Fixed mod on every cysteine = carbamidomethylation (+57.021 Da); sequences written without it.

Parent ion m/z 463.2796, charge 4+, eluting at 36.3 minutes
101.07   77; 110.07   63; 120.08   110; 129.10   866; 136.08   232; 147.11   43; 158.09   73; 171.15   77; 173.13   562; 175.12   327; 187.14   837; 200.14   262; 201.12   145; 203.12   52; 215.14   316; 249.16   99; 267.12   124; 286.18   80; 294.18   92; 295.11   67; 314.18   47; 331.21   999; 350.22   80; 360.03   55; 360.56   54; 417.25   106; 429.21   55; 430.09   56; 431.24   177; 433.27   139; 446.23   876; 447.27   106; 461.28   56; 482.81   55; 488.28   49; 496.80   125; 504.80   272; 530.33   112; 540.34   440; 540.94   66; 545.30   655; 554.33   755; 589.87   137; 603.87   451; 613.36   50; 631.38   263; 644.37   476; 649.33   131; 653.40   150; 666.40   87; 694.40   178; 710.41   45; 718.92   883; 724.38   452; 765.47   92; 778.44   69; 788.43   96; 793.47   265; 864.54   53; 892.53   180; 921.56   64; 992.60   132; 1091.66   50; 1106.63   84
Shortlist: {"TLAKPNIRNVVVVDGVR": "99%"}
Precursor mass error: -0.3 ppm
Intensity explained: 55%
Bond coverage: 11 of 16
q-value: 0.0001
Species: Homo sapiens
Neutral mass: 1849.089 Da
Order taken from the database: T1-L2, P5-N6, I7-N9, G15-V16
Ions assigned:
m/z 331.21: y3
m/z 718.92: y13²⁺
m/z 446.23: y4
m/z 187.14: a2
m/z 554.33: b10²⁺
m/z 545.30: y5
m/z 644.37: y6
m/z 603.87: b11²⁺
m/z 175.12: y1
m/z 215.14: b2
m/z 504.80: b9²⁺
m/z 200.14: internal AK
m/z 694.40: internal PNIRNV
m/z 653.40: b12²⁺
m/z 286.18: b3
m/z 158.09: y1-NH3
m/z 429.21: y4-NH3
m/z 613.36: y11²⁺
m/z 314.18: y3-NH3
m/z 710.41: y13-NH3²⁺

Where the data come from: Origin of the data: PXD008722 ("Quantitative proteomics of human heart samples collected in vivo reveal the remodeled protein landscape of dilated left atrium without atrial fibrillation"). The biological material was derived from Homo sapiens. Conditions of this sample: material: right atrium biopsy; clinical group: mitral valve regurgitation; fraction: 4. The proteins underwent trypsin digestion. Instrument used: Q Exactive. Fragmentation used: HCD.